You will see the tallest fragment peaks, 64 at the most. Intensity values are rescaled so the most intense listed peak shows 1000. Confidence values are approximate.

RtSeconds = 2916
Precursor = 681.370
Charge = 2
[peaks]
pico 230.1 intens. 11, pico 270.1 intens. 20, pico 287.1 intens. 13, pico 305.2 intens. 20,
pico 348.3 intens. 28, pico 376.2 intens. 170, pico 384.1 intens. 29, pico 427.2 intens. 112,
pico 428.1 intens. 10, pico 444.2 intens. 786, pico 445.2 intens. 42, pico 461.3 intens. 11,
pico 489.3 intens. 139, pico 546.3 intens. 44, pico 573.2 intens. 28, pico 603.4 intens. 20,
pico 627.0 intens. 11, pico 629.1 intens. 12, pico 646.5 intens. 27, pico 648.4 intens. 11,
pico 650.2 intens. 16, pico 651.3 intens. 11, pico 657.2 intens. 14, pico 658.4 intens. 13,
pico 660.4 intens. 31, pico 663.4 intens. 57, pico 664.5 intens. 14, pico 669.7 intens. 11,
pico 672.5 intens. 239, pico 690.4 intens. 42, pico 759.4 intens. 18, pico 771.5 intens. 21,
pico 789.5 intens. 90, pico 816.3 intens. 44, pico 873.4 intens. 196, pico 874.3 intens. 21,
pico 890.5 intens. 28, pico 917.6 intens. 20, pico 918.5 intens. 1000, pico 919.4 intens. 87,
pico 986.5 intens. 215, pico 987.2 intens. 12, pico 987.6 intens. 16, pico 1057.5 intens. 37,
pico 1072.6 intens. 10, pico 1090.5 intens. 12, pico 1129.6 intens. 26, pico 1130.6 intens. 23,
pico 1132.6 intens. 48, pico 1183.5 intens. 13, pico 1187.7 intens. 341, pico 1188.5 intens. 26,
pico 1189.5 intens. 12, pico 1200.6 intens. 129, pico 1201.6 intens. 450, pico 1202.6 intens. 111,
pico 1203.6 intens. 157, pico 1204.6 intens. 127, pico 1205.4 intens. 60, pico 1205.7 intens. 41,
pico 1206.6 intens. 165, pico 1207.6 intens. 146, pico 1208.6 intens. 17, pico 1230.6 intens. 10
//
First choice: (tmtpro)-ALGGSVEPGDR [99%]
Modifications: a TMTpro tag on the N-terminus
Molecular formula: C51[13C]7H97N15[15N]2O20
Explained intensity: 61%
Protein match: Starvation sensing protein RspB (KY5_0710, A0A291Q2J5)
Observed mass: 1360.725 Da
Order taken from the database: P8-G9
Assigned peaks: 348.3 is a1+, 376.2 is b1+, 427.2 is y4-NH3+, 428.1 is y4-NH3+ isotope, 444.2 is y4+, 445.2 is y4+ isotope, 489.3 is b2+, 546.3 is b3+, 573.2 is y5+, 603.4 is b4+, 690.4 is b5+, 771.5 is b6-H2O+, 789.5 is b6+, 816.3 is y8+, 873.4 is y9+, 874.3 is y9+ isotope, 890.5 is a7+, 918.5 is b7+, 919.4 is b7+ isotope, 986.5 is y10+, 1072.6 is b9+, 1187.7 is b10+, 1188.5 is b10+ isotope

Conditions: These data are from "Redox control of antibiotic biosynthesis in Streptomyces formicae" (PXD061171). Species sampled: Streptomyces formicae. Sample conditions: material: whole-cell biomass; medium: SFM agar; time: 5 days growth. Cleavage enzyme: trypsin. Which instrument and fragmentation? Orbitrap Eclipse and CID. Fragment tolerance: 0.5 m/z.